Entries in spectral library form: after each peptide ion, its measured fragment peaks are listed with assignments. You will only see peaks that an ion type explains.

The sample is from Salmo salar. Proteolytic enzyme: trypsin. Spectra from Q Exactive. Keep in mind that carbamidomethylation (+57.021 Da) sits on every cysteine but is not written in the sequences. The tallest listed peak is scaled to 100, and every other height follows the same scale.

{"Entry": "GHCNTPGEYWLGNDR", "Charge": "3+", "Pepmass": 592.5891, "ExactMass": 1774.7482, "data": {"159.091": [52, "Imm-W"], "175.119": [28, "y(1)"], "195.088": [12, "b(2)"], "284.124": [11, "internal-PGE"], "350.151": [5, "internal-YW"], "404.190": [6, "y(3)"], "444.183": [7, "y(4)-NH3"], "461.210": [100, "y(4)"], "469.157": [5, "b(4)"], "552.197": [11, "b(5)-H2O"], "557.269": [6, "y(5)-NH3"], "570.208": [17, "b(5)"], "574.294": [76, "y(5)"], "760.372": [36, "y(6)"], "835.311": [7, "b(8)-H2O"], "853.320": [14, "b(8)"], "923.433": [11, "y(7)"], "988.392": [4, "a(9)"], "998.382": [6, "b(9)-H2O"], "999.363": [6, "b(9)-NH3"], "1016.386": [13, "b(9)"]}}
ID confidence: 0.99

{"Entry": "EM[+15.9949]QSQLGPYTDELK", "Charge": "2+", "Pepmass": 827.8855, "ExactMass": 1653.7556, "data": {"259.075": [49, "b(2)-H2O"], "277.085": [13, "b(2)"], "371.230": [13, "y(3)-H2O"], "387.132": [34, "b(3)-H2O"], "474.162": [12, "b(4)-H2O"], "602.222": [9, "b(5)-H2O"], "605.311": [33, "y(5)"], "865.429": [27, "y(7)"], "922.453": [100, "y(8)"], "1035.541": [55, "y(9)"], "1146.564": [13, "y(10)-NH3"], "1163.587": [11, "y(10)"], "1250.634": [29, "y(11)"]}}
ID confidence: 0.99

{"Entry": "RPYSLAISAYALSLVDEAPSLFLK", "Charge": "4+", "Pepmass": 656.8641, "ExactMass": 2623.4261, "data": {"173.129": [6, "internal-SL-CO"], "201.122": [15, "internal-SL"], "235.107": [8, "internal-AY"], "245.075": [9, "internal-DE"], "260.196": [8, "y(2)"], "280.165": [9, "internal-PSL-H2O"], "298.176": [9, "internal-PSL"], "344.691": [9, "b(6)²⁺"], "352.719": [17, "y(6)²⁺"], "407.264": [18, "y(3)"], "435.745": [27, "b(8)-H2O²⁺"], "445.243": [17, "internal-PSLF"], "561.798": [6, "b(10)²⁺"], "607.379": [6, "y(5)"], "617.342": [28, "b(5)"], "660.380": [20, "a(6)"], "688.375": [100, "b(6)"], "704.433": [87, "y(6)"], "773.463": [7, "a(7)"], "775.466": [16, "y(7)"], "801.458": [19, "b(7)"], "888.491": [9, "b(8)"], "904.504": [7, "y(8)"], "931.529": [8, "a(9)"], "959.534": [48, "b(9)"], "1019.536": [39, "y(9)"], "1118.605": [19, "y(10)"], "1193.621": [9, "b(11)"]}}
ID confidence: 0.99